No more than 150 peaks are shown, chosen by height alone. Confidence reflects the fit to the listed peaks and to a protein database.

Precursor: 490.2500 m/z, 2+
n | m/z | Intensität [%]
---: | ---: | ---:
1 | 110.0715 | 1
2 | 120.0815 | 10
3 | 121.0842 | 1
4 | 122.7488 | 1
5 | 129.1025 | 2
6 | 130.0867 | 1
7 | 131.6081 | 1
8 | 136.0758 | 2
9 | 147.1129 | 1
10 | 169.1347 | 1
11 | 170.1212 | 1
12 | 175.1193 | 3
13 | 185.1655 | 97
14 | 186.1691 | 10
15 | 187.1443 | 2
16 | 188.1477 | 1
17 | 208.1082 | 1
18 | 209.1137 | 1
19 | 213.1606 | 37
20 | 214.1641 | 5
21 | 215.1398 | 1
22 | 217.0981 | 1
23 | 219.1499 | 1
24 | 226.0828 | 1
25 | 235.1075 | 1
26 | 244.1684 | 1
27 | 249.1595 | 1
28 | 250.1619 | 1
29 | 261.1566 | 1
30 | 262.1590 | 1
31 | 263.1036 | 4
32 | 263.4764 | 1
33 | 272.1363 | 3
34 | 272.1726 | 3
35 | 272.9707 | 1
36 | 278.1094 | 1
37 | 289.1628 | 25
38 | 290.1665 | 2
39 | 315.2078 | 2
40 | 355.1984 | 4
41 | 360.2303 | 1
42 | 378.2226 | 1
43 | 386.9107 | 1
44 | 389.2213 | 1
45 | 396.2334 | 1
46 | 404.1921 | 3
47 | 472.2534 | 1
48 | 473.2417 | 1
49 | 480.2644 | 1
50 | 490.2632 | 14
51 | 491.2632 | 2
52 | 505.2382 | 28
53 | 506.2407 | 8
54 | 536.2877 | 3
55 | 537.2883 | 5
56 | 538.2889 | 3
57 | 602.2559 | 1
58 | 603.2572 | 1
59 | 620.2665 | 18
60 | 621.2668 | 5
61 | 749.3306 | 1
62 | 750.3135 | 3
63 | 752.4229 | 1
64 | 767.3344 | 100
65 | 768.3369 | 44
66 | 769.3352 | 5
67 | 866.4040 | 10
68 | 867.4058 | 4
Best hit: IVFDTDNR [0.90]
Formula: C42H66N12O15
Precursor error: +8.6 ppm
Explained intensity: 87%
Source protein: Carboxypeptidase D (CPD, O75976)
Location: 1285-1292
Neutral mass: 978.485 Da
Order not shown by the fragments: none
Annotated peaks: immonium F = 120.0815; immonium F 13C = 121.0842; y1+ = 175.1193; a2+ = 185.1655; a2+ 13C = 186.1691; b2+ = 213.1606; b2+ 13C = 214.1641; int. FD-CO = 235.1075; int. FD = 263.1036; y2-NH3+ = 272.1363; y2+ = 289.1628; y2+ 13C = 290.1665; b3+ = 360.2303; y3+ = 404.1921; y4+ = 505.2382; y4+ 13C = 506.2407; y5-H2O+ = 602.2559; y5-H2O+ 13C = 603.2572; y5+ = 620.2665; y5+ 13C = 621.2668; y6-H2O+ = 749.3306; y6-NH3+ = 750.3135; y6+ = 767.3344; y6+ 13C = 768.3369; y6+ 13C2 = 769.3352; y7+ = 866.4040; y7+ 13C = 867.4058

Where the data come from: Species sampled: Homo sapiens. Fragmentation was done with HCD.